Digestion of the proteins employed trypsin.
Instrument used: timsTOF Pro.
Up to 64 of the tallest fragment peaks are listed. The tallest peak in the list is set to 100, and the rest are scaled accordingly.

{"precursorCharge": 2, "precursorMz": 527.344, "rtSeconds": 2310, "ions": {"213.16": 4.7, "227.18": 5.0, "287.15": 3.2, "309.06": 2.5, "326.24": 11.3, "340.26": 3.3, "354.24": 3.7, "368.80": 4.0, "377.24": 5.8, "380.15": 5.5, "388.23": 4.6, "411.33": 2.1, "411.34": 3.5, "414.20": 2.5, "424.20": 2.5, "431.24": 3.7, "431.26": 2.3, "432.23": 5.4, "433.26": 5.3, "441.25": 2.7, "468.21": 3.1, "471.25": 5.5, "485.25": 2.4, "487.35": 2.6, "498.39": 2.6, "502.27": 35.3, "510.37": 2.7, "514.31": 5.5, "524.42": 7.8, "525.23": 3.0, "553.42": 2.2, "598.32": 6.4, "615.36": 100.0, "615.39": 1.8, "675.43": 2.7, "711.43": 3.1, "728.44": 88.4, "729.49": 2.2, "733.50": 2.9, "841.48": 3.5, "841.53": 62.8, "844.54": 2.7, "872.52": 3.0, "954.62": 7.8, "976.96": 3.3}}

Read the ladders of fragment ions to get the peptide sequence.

The precursor has m/z 527.344 and charge 2+, which gives a neutral mass of 1052.673 Da.

y series, read from the C-terminus, starting from water plus a proton (19.018):
y? 431.24: +412.22 = an open gap
y? 502.27: +71.03 = A
y? 615.36: +113.09 = L/I
y? 728.44: +113.08 = L/I
y? 841.53: +113.09 = L/I
y? 954.62: +113.09 = L/I
MH+ exceeds the last y ion by 99.06, corresponding to V

Start at 1.007 (a proton) and follow the b series from the N-terminus:
b2 213.16: +212.15 = a gap consistent with L/I + V
b3 326.24: +113.08 = L/I

Putting the steps together: VLLLLA(412.22 Da). This is not a full sequence. Any L could be I.

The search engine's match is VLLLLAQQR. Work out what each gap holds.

412.22 = QQR (calculated 412.218)
Calculated mass 1052.671 Da; observed 1052.673 Da.

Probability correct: 0.99
Fragment ions:
- 213.16: b_2
- 227.18: int. LL
- 326.24: b_3
- 340.26: int. LLL
- 414.20: y_3-17
- 431.24: y_3
- 485.25: y_4-17
- 502.27: y_4
- 598.32: y_5-17
- 615.36: y_5
- 711.43: y_6-17
- 728.44: y_6
- 733.50: b_7-18
- 841.53: y_7
- 954.62: y_8